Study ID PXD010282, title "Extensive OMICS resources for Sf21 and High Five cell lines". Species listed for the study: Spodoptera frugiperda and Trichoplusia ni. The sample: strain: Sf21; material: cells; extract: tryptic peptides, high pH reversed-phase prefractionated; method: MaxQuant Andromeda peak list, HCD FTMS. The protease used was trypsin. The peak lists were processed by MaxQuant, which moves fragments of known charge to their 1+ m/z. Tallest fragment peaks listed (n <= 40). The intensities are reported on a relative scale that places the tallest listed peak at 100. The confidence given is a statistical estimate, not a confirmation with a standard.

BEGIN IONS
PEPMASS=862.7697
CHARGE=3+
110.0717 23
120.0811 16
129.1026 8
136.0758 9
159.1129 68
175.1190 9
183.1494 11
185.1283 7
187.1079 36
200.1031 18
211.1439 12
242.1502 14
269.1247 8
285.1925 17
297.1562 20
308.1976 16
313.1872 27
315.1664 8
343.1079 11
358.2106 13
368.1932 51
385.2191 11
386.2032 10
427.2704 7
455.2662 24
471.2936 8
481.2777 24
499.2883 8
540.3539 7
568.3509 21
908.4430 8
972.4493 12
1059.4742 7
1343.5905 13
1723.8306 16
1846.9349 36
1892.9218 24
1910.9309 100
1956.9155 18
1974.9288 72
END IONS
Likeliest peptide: SVAGALIPPLFISNM(ox)SPDDM(ox)LHTK (confidence 0.90)
PTMs: oxidation on M15 and oxidation on M20
Molecular formula: C114H184N28O36S2
Monoisotopic mass: 2585.2869 Da
Mass error: +0.1 ppm
Explained intensity: 83%
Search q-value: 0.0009
Precursor neutral mass: 2585.287 Da
Labelled peaks: 110.0717 = Imm-H, 120.0811 = Imm-F, 129.1026 = y1-H2O, 159.1129 = a2, 183.1494 = IP-CO internal, 185.1283 = AL internal, 187.1079 = b2, 200.1031 = AGA internal, 211.1439 = IP internal, 242.1502 = GAL internal, 297.1562 = b4-H2O, 308.1976 = IPP internal, 313.1872 = AGAL internal, 315.1664 = b4, 358.2106 = a5, 368.1932 = b5-H2O, 385.2191 = y3, 386.2032 = b5, 455.2662 = PPLF internal, 471.2936 = a6, 481.2777 = b6-H2O, 499.2883 = b6, 568.3509 = PPLFI internal, 908.4430 = y8-CH4SO, 972.4493 = y8, 1059.4742 = y9, 1343.5905 = y12-CH4SO, 1910.9309 = y17-CH4SO, 1956.9155 = y17-H2O, 1974.9288 = y17